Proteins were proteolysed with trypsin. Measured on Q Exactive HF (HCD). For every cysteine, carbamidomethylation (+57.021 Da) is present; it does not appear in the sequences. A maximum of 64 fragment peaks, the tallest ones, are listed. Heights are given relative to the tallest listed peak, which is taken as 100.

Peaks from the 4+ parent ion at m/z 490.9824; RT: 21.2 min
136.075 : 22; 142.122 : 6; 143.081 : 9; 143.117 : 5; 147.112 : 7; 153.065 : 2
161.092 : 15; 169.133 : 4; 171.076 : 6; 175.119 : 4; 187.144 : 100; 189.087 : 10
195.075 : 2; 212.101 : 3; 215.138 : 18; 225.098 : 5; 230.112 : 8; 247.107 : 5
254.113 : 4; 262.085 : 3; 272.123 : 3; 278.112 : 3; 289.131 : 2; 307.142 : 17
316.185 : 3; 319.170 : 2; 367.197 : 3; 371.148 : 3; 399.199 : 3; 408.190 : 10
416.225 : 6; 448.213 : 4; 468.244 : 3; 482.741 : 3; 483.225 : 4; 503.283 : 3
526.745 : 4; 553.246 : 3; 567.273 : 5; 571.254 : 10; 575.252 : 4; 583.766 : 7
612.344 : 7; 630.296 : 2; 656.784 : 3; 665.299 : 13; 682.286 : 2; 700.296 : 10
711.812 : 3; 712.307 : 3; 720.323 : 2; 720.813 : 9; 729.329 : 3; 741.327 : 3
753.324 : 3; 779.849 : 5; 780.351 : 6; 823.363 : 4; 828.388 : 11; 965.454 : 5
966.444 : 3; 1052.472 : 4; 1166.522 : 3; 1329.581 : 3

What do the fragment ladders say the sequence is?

The precursor's neutral mass is 1959.900 Da, given m/z 490.9824 and charge 4+.

Beginning at water plus a proton (19.018), read the y ions from the C-terminus:
y1 147.112: +128.094 = K
y2 307.142: +160.030 = C(+57.02)
y3 408.190: +101.048 = T
y4 571.254: +163.064 = Y
y5 700.296: +129.042 = E
y6 828.388: +128.092 = K
y7 965.454: +137.066 = H
y8 1052.472: +87.018 = S
y9 1166.522: +114.050 = N
y10 1329.581: +163.059 = Y
Between the last y ion and the whole peptide (MH+): 631.33 = a gap, left open

b series from the N-terminal end, starting value H+ (1.007):
b2 215.138: +214.131 = possibly L/I + T (order not shown)
b3 316.185: +101.047 = T

Between the cleavages of b 316.185 and y 1329.581, by the precursor mass: 316.15 = possibly C(+57.02) + R (order not shown)

Partial sequence: [214.131]T[316.15]YNSHKEYTCK.

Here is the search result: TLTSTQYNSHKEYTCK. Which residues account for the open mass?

214.131 = TL (calculated 214.132)
316.15 = STQ (calculated 316.138)
Its calculated mass is 1959.900 Da, and the precursor gives 1959.900.

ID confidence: 99%
Peak labels: 136.08 -> Y immonium, 147.11 -> y1, 161.09 -> int TS-28, 171.08 -> int TS-18, 187.14 -> a2, 189.09 -> int TS, 212.10 -> int TQ-18, 215.14 -> b2, 225.10 -> int SH, 230.11 -> int TQ, 262.09 -> int TC, 278.11 -> int YN, 289.13 -> y2-18, 307.14 -> y2, 316.19 -> b3, 408.19 -> y3, 483.23 -> y7^2+, 526.75 -> y8^2+, 553.25 -> y4-18, 571.25 -> y4, 575.25 -> y9-17^2+, 583.77 -> y9^2+, 656.78 -> y10-17^2+, 665.30 -> y10^2+, 682.29 -> y5-18, 700.30 -> y5, 720.32 -> y11-18^2+, 720.81 -> y11-17^2+, 729.33 -> y11^2+, 779.85 -> y12^2+, 780.35 -> y12^2+ isotope, 823.36 -> y13^2+, 828.39 -> y6, 965.45 -> y7, 1052.47 -> y8, 1166.52 -> y9, 1329.58 -> y10